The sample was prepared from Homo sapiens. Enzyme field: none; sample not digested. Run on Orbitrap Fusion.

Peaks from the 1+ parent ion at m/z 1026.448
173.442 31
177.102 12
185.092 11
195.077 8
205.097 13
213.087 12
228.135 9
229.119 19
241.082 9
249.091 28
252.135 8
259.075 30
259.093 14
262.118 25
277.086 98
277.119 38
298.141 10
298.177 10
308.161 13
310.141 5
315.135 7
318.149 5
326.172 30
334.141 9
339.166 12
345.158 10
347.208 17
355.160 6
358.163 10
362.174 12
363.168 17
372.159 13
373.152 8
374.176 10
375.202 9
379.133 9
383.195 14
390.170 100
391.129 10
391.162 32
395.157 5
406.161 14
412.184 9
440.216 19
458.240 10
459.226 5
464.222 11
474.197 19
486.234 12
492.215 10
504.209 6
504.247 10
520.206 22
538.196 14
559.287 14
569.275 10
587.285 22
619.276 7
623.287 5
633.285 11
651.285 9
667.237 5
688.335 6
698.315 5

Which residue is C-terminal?
The residue is valine (V).

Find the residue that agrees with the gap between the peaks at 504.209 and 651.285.
The peaks are 147.076 apart, matching phenylalanine (F) with residue mass 147.068.

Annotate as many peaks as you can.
{"b2+ +M(+15.99)E": 277.086, "b3+ +I": 390.170, "b5+ +GG": 504.209, "b6+ +F": 651.285, "y2-H2O+": 229.119, "y3-H2O+": 358.163, "y6-H2O+": 619.276, "b2-CH4SO+": 213.087, "b3-CH4SO+": 326.172, "b4-CH4SO+": 383.195, "b5-CH4SO+": 440.216, "b6-CH4SO+": 587.285, "a2+": 249.091, "a3+": 362.174, "a6+": 623.287, "internal-IGG": 228.135, "internal-GGF": 262.118, "internal-GFE": 334.141, "internal-IGGF": 375.202, "internal-GGFE": 391.162, "internal-FEE": 406.161}

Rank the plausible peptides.
- M(+15.99)EIGGFEEV [95%]